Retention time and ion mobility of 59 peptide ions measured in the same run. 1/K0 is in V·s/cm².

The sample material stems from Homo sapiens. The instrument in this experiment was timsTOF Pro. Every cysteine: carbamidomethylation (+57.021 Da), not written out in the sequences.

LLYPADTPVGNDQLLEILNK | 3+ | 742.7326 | 94.5 min | 0.915
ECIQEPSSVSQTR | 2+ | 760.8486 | 30.9 min | 0.990
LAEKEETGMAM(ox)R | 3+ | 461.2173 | 20.5 min | 0.768
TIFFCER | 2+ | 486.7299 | 47.0 min | 0.832
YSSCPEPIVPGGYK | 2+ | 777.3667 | 46.1 min | 1.020
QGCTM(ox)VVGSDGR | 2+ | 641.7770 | 19.7 min | 0.915
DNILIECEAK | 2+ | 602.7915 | 44.7 min | 0.930
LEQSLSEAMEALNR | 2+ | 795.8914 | 66.7 min | 1.048
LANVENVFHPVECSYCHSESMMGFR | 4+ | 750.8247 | 69.6 min | 0.980
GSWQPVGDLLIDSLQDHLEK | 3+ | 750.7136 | 93.1 min | 0.876
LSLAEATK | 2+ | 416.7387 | 32.1 min | 0.791
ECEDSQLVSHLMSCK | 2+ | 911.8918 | 53.3 min | 1.162
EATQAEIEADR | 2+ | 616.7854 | 25.2 min | 0.910
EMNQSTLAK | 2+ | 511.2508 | 19.8 min | 0.878
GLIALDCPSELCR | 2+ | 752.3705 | 63.8 min | 1.028
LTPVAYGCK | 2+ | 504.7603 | 30.8 min | 0.840
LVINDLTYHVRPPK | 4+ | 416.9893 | 50.9 min | 0.760
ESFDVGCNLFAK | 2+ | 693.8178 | 64.9 min | 0.992
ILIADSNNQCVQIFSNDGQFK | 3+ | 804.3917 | 73.7 min | 1.025
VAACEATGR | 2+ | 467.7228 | 10.7 min | 0.774
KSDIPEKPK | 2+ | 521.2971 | 2.7 min | 0.860
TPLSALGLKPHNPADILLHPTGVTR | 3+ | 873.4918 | 70.7 min | 1.123
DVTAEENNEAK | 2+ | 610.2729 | 17.9 min | 0.898
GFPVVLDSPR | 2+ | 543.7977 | 58.0 min | 0.895
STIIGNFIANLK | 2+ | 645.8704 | 86.6 min | 0.992
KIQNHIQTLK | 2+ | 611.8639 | 16.5 min | 0.933
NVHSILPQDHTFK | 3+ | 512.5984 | 35.6 min | 0.812
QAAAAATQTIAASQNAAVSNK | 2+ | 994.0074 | 38.3 min | 1.180
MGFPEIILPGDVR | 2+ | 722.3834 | 87.2 min | 0.995
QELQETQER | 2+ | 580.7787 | 17.0 min | 0.884
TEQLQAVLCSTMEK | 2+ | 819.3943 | 62.1 min | 1.058
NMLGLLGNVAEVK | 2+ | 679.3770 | 79.7 min | 0.996
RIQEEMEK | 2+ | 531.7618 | 12.1 min | 0.875
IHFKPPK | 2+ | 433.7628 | 17.6 min | 0.788
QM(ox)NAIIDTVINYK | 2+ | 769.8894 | 66.8 min | 1.047
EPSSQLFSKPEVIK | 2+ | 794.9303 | 47.7 min | 1.079
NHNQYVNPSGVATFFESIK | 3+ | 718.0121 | 77.3 min | 0.882
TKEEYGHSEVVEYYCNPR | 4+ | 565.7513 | 35.4 min | 0.871
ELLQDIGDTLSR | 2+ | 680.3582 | 70.0 min | 0.993
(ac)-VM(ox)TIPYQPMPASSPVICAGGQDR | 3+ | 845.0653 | 55.6 min | 0.965
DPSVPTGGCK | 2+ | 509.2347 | 23.3 min | 0.820
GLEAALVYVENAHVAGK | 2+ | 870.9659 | 70.5 min | 1.166
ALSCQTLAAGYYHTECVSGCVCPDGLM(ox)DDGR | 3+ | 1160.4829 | 62.1 min | 1.085
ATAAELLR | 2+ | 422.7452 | 35.1 min | 0.797
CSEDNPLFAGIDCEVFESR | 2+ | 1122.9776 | 86.6 min | 1.212
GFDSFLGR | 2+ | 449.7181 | 55.7 min | 0.800
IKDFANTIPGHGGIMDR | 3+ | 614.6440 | 46.3 min | 0.873
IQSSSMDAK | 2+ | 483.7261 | 11.8 min | 0.820
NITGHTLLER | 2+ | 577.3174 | 32.2 min | 0.926
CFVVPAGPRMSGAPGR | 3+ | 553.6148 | 52.4 min | 0.827
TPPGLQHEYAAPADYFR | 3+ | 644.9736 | 55.0 min | 0.876
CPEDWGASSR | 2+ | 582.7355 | 26.5 min | 0.868
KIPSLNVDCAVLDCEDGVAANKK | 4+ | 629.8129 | 57.5 min | 0.887
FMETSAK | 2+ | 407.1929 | 17.9 min | 0.765
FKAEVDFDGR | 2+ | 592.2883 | 39.5 min | 0.906
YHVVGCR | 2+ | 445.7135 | 12.1 min | 0.790
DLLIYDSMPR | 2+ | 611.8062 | 70.6 min | 0.935
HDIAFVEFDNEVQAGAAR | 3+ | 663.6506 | 63.0 min | 0.942
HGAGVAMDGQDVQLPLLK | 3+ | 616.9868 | 67.0 min | 0.875